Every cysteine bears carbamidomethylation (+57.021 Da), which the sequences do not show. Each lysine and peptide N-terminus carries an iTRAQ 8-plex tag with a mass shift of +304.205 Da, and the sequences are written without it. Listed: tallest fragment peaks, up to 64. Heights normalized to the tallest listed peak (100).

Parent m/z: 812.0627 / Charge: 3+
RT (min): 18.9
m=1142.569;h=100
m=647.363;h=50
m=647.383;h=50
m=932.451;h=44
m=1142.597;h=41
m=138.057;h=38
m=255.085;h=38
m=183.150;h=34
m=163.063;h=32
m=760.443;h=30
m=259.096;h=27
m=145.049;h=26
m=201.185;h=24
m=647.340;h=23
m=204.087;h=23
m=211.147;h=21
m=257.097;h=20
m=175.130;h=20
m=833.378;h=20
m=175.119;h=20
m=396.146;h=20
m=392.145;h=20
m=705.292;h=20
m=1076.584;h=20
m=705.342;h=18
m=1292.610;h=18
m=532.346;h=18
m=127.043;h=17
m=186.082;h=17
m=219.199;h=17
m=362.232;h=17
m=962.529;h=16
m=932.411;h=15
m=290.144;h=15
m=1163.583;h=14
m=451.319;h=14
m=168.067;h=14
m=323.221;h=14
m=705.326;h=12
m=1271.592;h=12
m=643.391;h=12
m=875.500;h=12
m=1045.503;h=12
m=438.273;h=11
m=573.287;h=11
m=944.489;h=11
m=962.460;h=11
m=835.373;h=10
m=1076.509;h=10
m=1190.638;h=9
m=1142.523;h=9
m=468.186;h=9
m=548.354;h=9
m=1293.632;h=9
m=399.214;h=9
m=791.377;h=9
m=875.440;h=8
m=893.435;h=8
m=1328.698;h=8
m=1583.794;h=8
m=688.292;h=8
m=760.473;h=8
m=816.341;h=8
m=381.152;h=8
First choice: GGLDIDSNSEPIVQGQTEDR, very high
Modifications: only the fixed ones
Matched intensity: 33%
Bond coverage: 11 of 19
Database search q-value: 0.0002
From protein: BAT2 N-terminal domain-containing protein (Ahy_A01g002109, A0A445EQD9)
Organism: Arachis hypogaea
Neutral mass: 2433.166 Da
Order not shown by the fragments: G2-L3, D6-S9, P11-I12, G15-E18
Annotation:
175.119	y1
290.144	y2
362.232	b1
438.273	int. PIVQ
532.346	b3
647.363	b4
688.292	y6-NH3
705.326	y6
760.443	b5
816.341	y7-NH3
833.378	y7
932.451	y8
944.489	b7-H2O
1142.569	y10
1163.583	b9
1292.610	b10
1583.794	b13-H2O

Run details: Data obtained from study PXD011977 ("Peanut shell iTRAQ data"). Taxonomy: Arachis hypogaea. Enzyme used for proteolysis: trypsin. Instrument used: TripleTOF 5600.